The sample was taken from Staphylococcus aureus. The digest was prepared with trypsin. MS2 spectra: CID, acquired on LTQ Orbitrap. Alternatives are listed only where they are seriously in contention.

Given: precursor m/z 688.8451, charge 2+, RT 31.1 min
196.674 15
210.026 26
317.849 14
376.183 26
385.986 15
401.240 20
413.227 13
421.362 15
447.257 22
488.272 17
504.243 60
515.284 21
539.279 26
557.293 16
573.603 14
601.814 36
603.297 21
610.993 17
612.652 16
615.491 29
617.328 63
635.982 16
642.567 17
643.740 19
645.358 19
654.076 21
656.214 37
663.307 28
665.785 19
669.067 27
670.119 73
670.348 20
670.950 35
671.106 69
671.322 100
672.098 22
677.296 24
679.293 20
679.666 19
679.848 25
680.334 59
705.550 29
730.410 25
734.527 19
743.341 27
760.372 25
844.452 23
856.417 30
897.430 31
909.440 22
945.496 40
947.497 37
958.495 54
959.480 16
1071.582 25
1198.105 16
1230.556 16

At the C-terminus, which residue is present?
K = lysine.

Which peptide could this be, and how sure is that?
SSMLNNLIQDNK
Assignment confidence: near certain

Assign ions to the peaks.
[(376.183, "y3"), (504.243, "y4"), (601.814, "y10^2"), (617.328, "y5"), (679.848, "prec-18^2"), (680.334, "prec-17^2"), (730.410, "y6"), (743.341, "b7-17"), (760.372, "b7"), (844.452, "y7"), (856.417, "b8-17"), (958.495, "y8"), (1071.582, "y9")]

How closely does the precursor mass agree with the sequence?
The theoretical value, m/z 688.8456, yields a relative error of -0.7 ppm.

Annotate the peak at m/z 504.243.
The peak at m/z 504.243 is y4: the last 4 residues (QDNK), charge 1+.